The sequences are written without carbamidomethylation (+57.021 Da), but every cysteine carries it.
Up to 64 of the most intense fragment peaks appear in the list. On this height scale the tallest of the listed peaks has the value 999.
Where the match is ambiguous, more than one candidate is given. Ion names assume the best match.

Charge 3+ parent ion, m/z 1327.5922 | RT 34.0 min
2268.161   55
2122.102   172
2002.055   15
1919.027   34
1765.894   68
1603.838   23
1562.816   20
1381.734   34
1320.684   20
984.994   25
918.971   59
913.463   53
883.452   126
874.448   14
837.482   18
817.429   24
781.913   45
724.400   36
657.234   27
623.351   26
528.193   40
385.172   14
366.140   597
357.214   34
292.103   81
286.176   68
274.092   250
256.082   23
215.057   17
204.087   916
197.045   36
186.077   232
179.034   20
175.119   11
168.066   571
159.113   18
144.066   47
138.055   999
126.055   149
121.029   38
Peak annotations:
175.119  y1 +R
623.351  y5
724.400  y6 +T
837.482  y7 +L
1562.816  y15
781.913  y15^2+
817.429  y16^2+ +A
286.176  b3 +SVV
357.214  b4 +A
159.113  a2
138.055  HexNAc fragment
144.066  HexNAc fragment
168.066  HexNAc-2H2O
186.077  HexNAc-H2O
204.087  HexNAc
274.092  NeuAc-H2O
292.103  NeuAc
366.140  HexHexNAc
528.193  Hex2HexNAc
657.234  HexHexNAcNeuAc
1919.027  Y0
2122.102  Y1
2268.161  Y1+Fuc
385.172  int. PATD
Sequence: SVVAPATDGGLN[Glycan:HexNAc4Hex5Fuc1NeuAc1]LTSTFLR at M+2
Assignment confidence: probable
Theoretical neutral mass: 3977.7509 Da
Share of listed intensity explained: 86%
Cleavages seen: 6 of 18
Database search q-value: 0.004
Protein's organism: Homo sapiens
Precursor neutral mass: 3979.755 Da (M+2 peak)

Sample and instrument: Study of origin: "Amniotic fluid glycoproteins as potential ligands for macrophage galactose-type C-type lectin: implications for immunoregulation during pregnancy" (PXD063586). Sample from Homo sapiens. Sample conditions: material: amniotic fluid. Proteins were subjected to digestion with trypsin. MS used: Orbitrap Exploris 480.